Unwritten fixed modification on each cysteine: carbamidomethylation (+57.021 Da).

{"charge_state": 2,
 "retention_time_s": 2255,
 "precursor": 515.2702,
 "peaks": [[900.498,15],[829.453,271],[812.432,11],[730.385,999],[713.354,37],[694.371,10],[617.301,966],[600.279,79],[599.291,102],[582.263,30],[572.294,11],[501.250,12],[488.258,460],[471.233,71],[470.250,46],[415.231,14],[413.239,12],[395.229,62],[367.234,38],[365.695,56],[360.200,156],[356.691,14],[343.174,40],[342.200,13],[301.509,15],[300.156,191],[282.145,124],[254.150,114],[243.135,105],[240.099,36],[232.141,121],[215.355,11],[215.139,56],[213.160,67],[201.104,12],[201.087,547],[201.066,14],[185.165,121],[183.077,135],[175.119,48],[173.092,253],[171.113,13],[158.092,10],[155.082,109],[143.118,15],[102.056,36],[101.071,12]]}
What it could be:
1) EAVLEQQGR (99%)
PTMs: none
Chemical formula: C42H72N14O16
Precursor mass error: +0.8 ppm
Matched intensity: 93%
Bond coverage: 8 of 8
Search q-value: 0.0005
Observed mass: 1028.526 Da
Residues the ladder does not order: none
Peak annotations: y1 (175.119) | y2 (232.141) | y3 (360.200) | y4 (488.258) | y5 (617.301) | y6 (730.385) | y6(2+) (365.695) | y7 (829.453) | y7(2+) (415.231) | y8 (900.498) | b2 (201.087) | b3 (300.156) | b4 (413.239) | y1-NH3 (158.092) | y3-NH3 (343.174) | y4-H2O (470.250) | y4-NH3 (471.233) | y5-H2O (599.291) | y5-NH3 (600.279) | y6-NH3 (713.354) | y6-H2O(2+) (356.691) | y7-NH3 (812.432) | b2-H2O (183.077) | b3-H2O (282.145) | b4-H2O (395.229) | a1 (102.056) | a2 (173.092) | int AV-CO (143.118) | int AV (171.113) | int VL-CO (185.165) | int VL (213.160) | int LE-CO (215.139) | int LE (243.135) | int VLE (342.200) | immonium Q (101.071)

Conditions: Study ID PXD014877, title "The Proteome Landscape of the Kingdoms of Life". Experimental condition: organism: Gallus gallus; fraction: high-pH fraction 7. Proteolysis was carried out with trypsin. Acquisition details: instrument Q Exactive, fragmentation HCD.